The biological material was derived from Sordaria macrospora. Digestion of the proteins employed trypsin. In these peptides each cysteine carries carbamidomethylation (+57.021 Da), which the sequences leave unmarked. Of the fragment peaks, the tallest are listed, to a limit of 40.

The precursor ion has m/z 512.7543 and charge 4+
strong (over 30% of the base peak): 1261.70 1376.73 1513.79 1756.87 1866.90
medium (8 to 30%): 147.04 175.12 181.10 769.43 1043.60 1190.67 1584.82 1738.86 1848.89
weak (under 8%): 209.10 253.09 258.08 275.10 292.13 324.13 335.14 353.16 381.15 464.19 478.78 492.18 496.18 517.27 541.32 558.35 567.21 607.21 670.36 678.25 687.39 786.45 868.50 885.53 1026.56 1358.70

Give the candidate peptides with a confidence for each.
YQGDAHDAFSAVVEQVRR
How sure: very high, 99%
Competing matches: none close

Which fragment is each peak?
y1 175.12; y4 558.35; y5 687.39; y6 786.45; y7 885.53; y8(2+) 478.78; y9 1043.60; y10 1190.67; y11 1261.70; y12 1376.73; y13 1513.79; y14 1584.82; y16 1756.87; b2 292.13; y4-17 541.32; y5-17 670.36; y6-17 769.43; y7-17 868.50; y9-17 1026.56; y16-18 1738.86; y17-18 1866.90; b2-17 275.10; internal AH 209.10; internal HD 253.09; internal DAH 324.13; internal GDAH 381.15

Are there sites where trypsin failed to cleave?
1, namely after R17.